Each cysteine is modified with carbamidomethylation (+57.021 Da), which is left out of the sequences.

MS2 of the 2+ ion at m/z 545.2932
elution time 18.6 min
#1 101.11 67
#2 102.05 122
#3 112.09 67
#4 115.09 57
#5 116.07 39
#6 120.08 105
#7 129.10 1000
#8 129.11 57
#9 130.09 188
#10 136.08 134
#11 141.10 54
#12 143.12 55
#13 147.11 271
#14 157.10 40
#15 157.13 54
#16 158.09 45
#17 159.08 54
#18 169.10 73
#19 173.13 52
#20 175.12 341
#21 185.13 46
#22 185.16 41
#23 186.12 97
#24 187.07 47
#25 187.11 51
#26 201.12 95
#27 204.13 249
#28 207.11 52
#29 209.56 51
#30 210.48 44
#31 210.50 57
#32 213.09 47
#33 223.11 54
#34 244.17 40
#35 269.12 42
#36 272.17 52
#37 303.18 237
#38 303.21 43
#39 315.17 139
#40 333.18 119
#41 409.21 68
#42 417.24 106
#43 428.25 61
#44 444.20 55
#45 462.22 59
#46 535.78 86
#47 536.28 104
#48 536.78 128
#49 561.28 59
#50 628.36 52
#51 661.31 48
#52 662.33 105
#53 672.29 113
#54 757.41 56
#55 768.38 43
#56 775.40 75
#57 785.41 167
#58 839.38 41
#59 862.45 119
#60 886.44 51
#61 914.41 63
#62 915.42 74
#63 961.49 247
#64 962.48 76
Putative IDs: {"KADQ[Deamidated]IVSEAK": 0.55}
Peaks accounted for:
| m/z | ion |
|---|---|
| 101.11 | a1 |
| 102.05 | Imm-E |
| 129.10 | y1-18 |
| 130.09 | y1-17 |
| 147.11 | y1 |
| 201.12 | y2-17 |
| 315.17 | b3 |
| 444.20 | b4 |
| 536.28 | parent-18^2 |
| 536.78 | parent-17^2 |
| 628.36 | y6-18 |
| 757.41 | y7-18 |
| 775.40 | y7 |
| 961.49 | y9 |

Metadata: Sample conditions: organism: Homo sapiens; material: dental calculus; extract: EDTA demineralization, FASP tryptic digest. Proteolysis: trypsin. What were the spectra measured on? Q Exactive HF.